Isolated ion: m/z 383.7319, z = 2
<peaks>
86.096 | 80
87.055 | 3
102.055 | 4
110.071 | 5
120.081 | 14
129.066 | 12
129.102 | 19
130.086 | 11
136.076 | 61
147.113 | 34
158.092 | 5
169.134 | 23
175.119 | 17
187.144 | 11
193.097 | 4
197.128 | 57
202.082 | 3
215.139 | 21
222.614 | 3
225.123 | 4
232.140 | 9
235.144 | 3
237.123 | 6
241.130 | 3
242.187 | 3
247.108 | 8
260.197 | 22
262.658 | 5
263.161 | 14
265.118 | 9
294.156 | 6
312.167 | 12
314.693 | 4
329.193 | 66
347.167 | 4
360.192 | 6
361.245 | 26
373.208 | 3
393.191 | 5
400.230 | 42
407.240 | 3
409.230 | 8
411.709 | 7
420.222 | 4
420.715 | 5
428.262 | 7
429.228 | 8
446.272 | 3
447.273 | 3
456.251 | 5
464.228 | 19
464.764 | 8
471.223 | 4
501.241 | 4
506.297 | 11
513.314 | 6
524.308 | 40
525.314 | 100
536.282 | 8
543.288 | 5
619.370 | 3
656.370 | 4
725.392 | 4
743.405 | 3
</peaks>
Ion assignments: 175.119 -> y1 +R, 232.140 -> y2 +G, 329.193 -> y3 +P, 428.262 -> y4 +V, 525.314 -> y5 +P, 263.161 -> y5²⁺, 129.066 -> b2 +AG, 158.092 -> y1-NH3, 312.167 -> y3-NH3, 86.096 -> immonium L/I
Peptide call: AGIPVPGR 99%
Mods: none
Share of listed intensity explained: 35%
Backbone bonds with an ion: 6 of 7
Source protein: ZZ-type zinc finger-containing protein 3 (ZZZ3, Q8IYH5)
Protein's organism: Homo sapiens
Precursor neutral mass: 765.449 Da
Probable second peptide in the scan: KREELSNVLAAM[+15.9949]R (4+), giving 393.191 -> y3, 464.228 -> y4, 543.288 -> b4, 656.370 -> b5, 743.405 -> b6

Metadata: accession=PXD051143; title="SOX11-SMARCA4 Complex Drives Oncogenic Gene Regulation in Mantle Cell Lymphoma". organism=Homo sapiens. Experimental condition: strain: JVM2; material: nuclear protein extract; genotype: BioID2-SOX11 fusion; treatment: doxycycline 0.1 ug/mL and biotin 50 uM; time: 24 h; extract: streptavidin pull-down of biotinylated proteins. Proteins were proteolysed with trypsin. Recorded with HCD fragmentation (instrument: Orbitrap Fusion Lumos).